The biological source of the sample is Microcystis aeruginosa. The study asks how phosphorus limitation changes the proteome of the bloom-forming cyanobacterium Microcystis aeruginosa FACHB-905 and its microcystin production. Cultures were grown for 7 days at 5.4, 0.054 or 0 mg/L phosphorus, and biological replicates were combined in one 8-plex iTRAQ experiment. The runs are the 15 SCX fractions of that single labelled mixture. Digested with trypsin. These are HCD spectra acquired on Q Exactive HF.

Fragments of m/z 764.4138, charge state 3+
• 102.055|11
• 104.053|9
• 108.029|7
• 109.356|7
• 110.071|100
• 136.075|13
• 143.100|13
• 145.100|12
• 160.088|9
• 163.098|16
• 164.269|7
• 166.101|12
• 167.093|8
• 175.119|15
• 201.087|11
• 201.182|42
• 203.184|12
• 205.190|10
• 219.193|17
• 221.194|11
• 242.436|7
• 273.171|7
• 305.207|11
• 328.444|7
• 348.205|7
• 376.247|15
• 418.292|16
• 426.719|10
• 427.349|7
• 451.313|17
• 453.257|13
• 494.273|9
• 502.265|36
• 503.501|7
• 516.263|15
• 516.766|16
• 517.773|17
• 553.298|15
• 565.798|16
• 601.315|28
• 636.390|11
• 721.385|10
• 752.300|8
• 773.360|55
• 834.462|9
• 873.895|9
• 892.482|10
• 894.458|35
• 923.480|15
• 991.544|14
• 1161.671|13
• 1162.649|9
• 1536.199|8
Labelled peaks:
175.12 y1
494.27 y4
892.48 y8
991.54 y9
1161.67 y11
376.25 b1
894.46 b6
516.26 b7²⁺
565.80 b8²⁺
601.32 b9²⁺
110.07 imm(H)
516.77 b7²⁺ M+1
Rank 1: [+304.2054]-AFQDAGHVAVVIIGDFTAR - 99%
PTMs: an iTRAQ 8-plex tag on the N-terminus
Error: -7.9 ppm
Share of listed intensity explained: 35%
Protein match: Tyrosine--tRNA ligase (tyrS, B0JFI3)
Precursor neutral mass: 2290.220 Da